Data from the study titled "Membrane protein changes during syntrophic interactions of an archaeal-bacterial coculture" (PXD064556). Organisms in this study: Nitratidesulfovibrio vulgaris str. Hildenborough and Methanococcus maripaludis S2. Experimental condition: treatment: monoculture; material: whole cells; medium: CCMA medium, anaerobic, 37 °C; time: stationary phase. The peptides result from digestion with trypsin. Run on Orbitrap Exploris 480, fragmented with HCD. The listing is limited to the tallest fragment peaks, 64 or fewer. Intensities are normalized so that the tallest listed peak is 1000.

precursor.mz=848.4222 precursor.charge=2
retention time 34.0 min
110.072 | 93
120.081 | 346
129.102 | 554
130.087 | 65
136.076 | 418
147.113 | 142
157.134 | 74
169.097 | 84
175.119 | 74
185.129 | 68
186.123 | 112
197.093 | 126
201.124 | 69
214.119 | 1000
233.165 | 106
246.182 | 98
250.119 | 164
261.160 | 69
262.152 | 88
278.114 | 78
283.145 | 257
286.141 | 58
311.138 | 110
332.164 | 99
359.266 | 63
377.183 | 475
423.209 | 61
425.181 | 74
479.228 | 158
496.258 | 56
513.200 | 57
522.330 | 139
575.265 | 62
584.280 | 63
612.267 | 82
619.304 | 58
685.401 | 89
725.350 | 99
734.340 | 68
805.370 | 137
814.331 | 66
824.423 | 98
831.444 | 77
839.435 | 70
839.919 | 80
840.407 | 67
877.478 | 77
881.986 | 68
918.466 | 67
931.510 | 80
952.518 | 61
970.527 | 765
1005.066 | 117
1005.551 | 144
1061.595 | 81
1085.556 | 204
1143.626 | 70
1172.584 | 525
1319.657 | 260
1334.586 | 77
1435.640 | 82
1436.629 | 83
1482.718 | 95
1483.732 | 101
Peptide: VNYFSDPSTYYIVK
Est. probability: 99%
Chemical formula: C81H114N16O24
Theoretical neutral mass: 1694.8192 Da
Share of listed intensity explained: 69%
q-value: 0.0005
Observed mass: 1694.830 Da
Cleavage: one end was not made by the enzyme
Order not shown by the fragments: V1-N2, P7-Y10
Marked peaks: 147.113 = y1 | 246.182 = y2 | 359.266 = y3 | 522.330 = y4 | 970.527 = y8 | 1085.556 = y9 | 1172.584 = y10 | 1319.657 = y11 | 1482.718 = y12 | 214.119 = b2 | 377.183 = b3 | 129.102 = y1-H2O | 130.087 = y1-NH3 | 952.518 = y8-H2O | 197.093 = b2-NH3 | 186.123 = a2 | 250.119 = NY-CO internal | 278.114 = NY internal | 283.145 = YF-CO internal | 286.141 = PST internal | 311.138 = YF internal | 425.181 = NYF internal | 513.200 = YFSD internal | 612.267 = PSTYY internal | 725.350 = PSTYYI internal | 120.081 = immonium F | 136.076 = immonium Y | 1483.732 = y12 M+1